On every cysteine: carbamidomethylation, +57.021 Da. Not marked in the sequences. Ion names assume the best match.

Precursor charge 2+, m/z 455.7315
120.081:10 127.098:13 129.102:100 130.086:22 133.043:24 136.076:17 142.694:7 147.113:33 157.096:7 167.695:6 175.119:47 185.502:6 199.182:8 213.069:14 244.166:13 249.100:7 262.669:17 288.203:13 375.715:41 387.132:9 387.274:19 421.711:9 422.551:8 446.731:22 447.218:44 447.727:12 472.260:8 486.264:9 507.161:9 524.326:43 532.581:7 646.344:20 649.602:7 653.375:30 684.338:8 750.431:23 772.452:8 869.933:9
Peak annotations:
  175.119 y1 +R
  288.203 y2 +L
  387.274 y3 +V
  524.326 y4 +H
  262.669 y4++
  653.375 y5 +E
  750.431 y6 +P
  375.715 y6++
  387.132 b3 +CPE
  133.043 a1
  446.731 prec-H2O++
  447.218 prec-NH3++
Proposed sequence: CPEHVLR 99%
Monoisotopic mass: 909.4491 Da; Share of listed intensity explained: 47%; Backbone bonds with an ion: 6 of 6; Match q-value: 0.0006; Taxon: Homo sapiens; Observed mass: 909.448 Da; Residues the ladder does not order: none

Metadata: Organism: Homo sapiens. The sample: strain: A431; treatment: BH3-mimetic cocktail (ABT-737 plus S63845); dose: 2.5 µM ABT-737, 0.5 µM S63845. Cleaved with trypsin. MS instrument: Orbitrap Eclipse | fragmentation: HCD.